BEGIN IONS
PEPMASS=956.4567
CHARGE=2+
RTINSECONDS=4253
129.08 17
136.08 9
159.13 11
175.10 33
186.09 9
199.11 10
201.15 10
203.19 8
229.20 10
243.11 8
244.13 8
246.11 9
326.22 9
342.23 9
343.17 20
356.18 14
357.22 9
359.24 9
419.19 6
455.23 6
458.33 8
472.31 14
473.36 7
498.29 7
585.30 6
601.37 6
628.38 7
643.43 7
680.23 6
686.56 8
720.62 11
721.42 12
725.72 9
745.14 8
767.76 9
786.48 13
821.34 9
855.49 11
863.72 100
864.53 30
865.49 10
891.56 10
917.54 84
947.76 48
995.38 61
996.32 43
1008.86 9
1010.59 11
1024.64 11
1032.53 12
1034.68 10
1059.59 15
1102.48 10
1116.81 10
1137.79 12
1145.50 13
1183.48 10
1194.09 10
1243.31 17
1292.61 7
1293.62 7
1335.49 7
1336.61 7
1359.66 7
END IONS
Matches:
#1 ADRFSSCIDMGQELLAR: 0.99
Molecular formula: C79H130N24O27S2
Monoisotopic mass: 1910.8979 Da
Mass error: +0.5 ppm
Explained intensity: 57%
Bonds covered: 13 of 16
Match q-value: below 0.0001
Protein match: Spectrin beta chain (Sptbn2, Q68FG2)
Species: Mus musculus
Order not shown by the fragments: A1-D2, F4-S5, S6-C7
Ions assigned: 159.13 (a2), 175.10 (y1), 229.20 (y2-NH3), 246.11 (y2), 326.22 (b3-NH3), 342.23 (y3-NH3), 343.17 (b3), 359.24 (y3), 455.23 (y4-NH3), 472.31 (y4), 498.29 (b9²⁺), 601.37 (y5), 786.48 (y7), 863.72 (y15²⁺), 917.54 (y8), 947.76 (parent-H2O²⁺), 995.38 (b9), 996.32 (b9 M+1), 1032.53 (y9), 1145.50 (y10), 1183.48 (b11), 1293.62 (b12-H2O), 1335.49 (y12)

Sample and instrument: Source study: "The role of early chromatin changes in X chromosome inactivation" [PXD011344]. The analysed material came from Mus musculus. Sample details: strain: TX1072 female embryonic stem cell line or derived clone; material: embryonic stem cell nuclear extract; extract: anti-FLAG immunoprecipitation, on-bead digest. Protease: trypsin. How were the spectra acquired? On Orbitrap Fusion, using HCD. The fragment scans are low resolution (about ±0.5 m/z).